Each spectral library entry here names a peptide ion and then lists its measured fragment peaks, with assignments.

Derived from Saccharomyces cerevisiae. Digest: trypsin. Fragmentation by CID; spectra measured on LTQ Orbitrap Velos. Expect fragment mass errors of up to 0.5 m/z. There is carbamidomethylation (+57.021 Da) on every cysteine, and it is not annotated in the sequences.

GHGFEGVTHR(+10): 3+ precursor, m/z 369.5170
```
110.16 <4> (Imm-H)
120.14 <6> (Imm-F)
122.15 <5>
129.15 <4>
150.03 <3>
157.20 <2>
161.58 <8> (y2^2)
167.11 <7>
177.09 <5>
178.08 <14>
181.71 <3>
185.14 <15> (y1)
195.09 <33> (b2)
196.07 <2>
203.14 <4>
205.14 <5>
212.13 <33> (y3^2)
240.17 <2>
252.33 <5>
261.84 <5>
270.23 <8>
281.27 <12> (y5-18^2)
290.29 <21> (y5^2)
304.30 <3>
311.27 <2>
320.02 <8>
321.15 <4>
322.30 <31> (y2)
323.32 <6>
324.31 <6>
325.34 <3>
328.92 <14>
333.71 <3>
336.46 <6>
337.39 <3>
342.83 <6>
344.71 <5>
345.87 <5>
375.81 <3>
376.42 <2>
393.43 <3>
399.32 <3> (b4)
405.34 <6>
422.35 <6>
423.36 <100> (y3)
424.33 <11> (y3 M+1)
428.26 <3>
447.93 <10> (y8-18^2)
456.88 <52> (y8^2)
470.74 <3>
493.30 <7>
522.40 <4> (y4)
528.23 <8> (b5)
529.25 <3> (b5 M+1)
550.24 <18>
551.25 <4>
567.33 <3>
579.45 <10> (y5)
585.29 <23> (b6)
586.29 <8> (b6 M+1)
649.36 <4>
684.41 <6> (b7)
685.43 <3> (b7 M+1)
708.57 <2> (y6)
```
Estimated confidence: secure, 99%

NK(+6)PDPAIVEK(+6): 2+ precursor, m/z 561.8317
```
190.20 <7>
204.11 <9>
213.15 <3>
214.22 <6>
215.12 <30>
228.18 <2>
229.23 <3>
231.18 <11> (b2-18)
232.16 <22> (b2-17)
249.22 <10> (b2)
282.30 <2> (y2)
284.27 <2>
298.24 <3>
301.21 <10>
302.30 <7>
303.27 <4>
315.59 <2>
316.37 <3>
319.36 <2>
346.37 <2> (b3)
366.36 <4>
369.34 <2>
381.38 <5> (y3)
385.33 <2>
394.28 <4>
410.39 <2>
411.35 <8>
412.35 <6>
414.35 <3>
415.31 <4>
427.34 <2>
429.24 <3>
437.64 <2>
444.30 <5> (b4-17)
461.35 <17> (b4)
462.42 <2> (b4 M+1)
479.74 <7>
495.55 <3>
504.93 <7>
510.16 <5>
516.39 <3>
517.34 <3>
518.31 <2>
519.16 <2>
520.30 <2>
525.30 <3>
526.31 <8>
527.30 <5>
528.17 <3>
530.72 <2>
536.02 <4>
593.41 <3>
644.59 <2>
662.52 <35> (y6)
663.49 <7> (y6 M+1)
707.38 <3>
708.48 <6>
820.56 <4>
821.51 <12>
822.61 <2>
841.58 <4> (b8)
873.66 <8>
874.63 <100> (y8)
875.61 <29> (y8 M+1)
```
Estimated confidence: secure, 99%

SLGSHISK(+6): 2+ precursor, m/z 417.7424
```
128.22 <3>
129.11 <10>
130.09 <5>
135.22 <3>
147.14 <7>
173.15 <93> (a2)
174.22 <5>
175.14 <5>
200.12 <7>
201.13 <29> (b2)
218.17 <22>
225.20 <3>
240.22 <9> (y2 or b3-18)
243.14 <3>
245.31 <3>
246.25 <3>
258.27 <3> (b3)
259.16 <10>
272.22 <3>
287.26 <4>
288.24 <3>
289.25 <3>
303.20 <3>
304.21 <4>
314.25 <17>
315.24 <3>
317.72 <13> (y6^2)
324.13 <3>
327.23 <4> (b4-18)
328.25 <5>
329.18 <7>
338.32 <3>
343.44 <4>
344.72 <4>
345.36 <5>
346.32 <3>
353.36 <6> (y3)
354.28 <3>
355.44 <4>
356.32 <3>
357.27 <100>
358.25 <21>
360.36 <4>
365.21 <4>
368.95 <3>
371.34 <4>
372.25 <6>
373.19 <6>
374.31 <40> (y7^2)
375.41 <5>
381.20 <6>
382.28 <6>
383.36 <3>
387.02 <7>
389.42 <5>
391.41 <6>
482.32 <3> (b5)
490.37 <5> (y4)
577.40 <5>
595.33 <6> (b6)
616.47 <6>
633.44 <6>
634.43 <90> (y6)
635.46 <13> (y6 M+1)
```
Estimated confidence: secure, 99%